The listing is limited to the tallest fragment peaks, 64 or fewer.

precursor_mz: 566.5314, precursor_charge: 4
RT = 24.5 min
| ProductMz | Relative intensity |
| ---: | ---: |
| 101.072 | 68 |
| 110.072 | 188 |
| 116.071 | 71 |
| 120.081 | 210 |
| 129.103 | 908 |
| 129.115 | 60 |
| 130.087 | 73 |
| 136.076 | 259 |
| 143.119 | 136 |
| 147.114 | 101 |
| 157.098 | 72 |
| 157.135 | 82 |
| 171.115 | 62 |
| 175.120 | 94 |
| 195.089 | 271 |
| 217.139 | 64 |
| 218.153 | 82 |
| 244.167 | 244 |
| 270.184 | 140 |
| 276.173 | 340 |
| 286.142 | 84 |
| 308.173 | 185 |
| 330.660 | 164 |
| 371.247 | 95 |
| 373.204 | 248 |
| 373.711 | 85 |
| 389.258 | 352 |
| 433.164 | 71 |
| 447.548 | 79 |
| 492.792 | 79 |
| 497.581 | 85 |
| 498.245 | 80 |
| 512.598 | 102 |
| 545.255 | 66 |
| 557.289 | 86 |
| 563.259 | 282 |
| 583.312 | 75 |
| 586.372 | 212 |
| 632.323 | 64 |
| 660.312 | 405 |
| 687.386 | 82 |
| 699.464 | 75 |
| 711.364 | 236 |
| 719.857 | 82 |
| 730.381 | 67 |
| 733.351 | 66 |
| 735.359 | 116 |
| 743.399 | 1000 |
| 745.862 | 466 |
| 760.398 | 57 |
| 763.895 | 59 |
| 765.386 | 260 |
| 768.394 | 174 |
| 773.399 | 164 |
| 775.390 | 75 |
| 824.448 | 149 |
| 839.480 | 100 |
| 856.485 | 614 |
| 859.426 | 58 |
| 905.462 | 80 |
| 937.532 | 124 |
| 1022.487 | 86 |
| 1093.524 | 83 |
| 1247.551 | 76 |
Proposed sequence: AYRGDPLPGDKAYEFAMHPK
Confidence: 0.99
Monoisotopic mass: 2262.0892 Da | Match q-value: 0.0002 | Observed mass: 2262.096 Da | Residues whose order the peaks leave open: A1-D5, P8-K11, A16-H18
Peak identities: 110.07: H immonium | 120.08: F immonium | 129.10: y1-H2O | 129.12: R immonium | 130.09: y1-NH3 | 136.08: Y immonium | 147.11: y1 | 244.17: y2 | 330.66: b6 2+ | 373.20: b3-H2O | 497.58: y13 3+ | 545.26: b5-H2O | 563.26: b5 | 583.31: y5 | 632.32: a6 | 660.31: b6 | 730.38: y6 | 745.86: y13 2+ | 773.40: b7 | 859.43: y7 | 1022.49: y8 | 1093.52: y9

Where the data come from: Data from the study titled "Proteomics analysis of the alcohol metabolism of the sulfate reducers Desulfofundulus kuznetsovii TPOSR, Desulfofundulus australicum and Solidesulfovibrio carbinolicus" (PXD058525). Sample details: material: cells; genotype: wild type; treatment: electron donor: methanol; dose: 20 mM; medium: sulfate basal medium with cobalt and vitamin B12; time: mid-exponential phase. The sample was digested using trypsin. Fragment spectra were generated by HCD and measured on Orbitrap Exploris 480.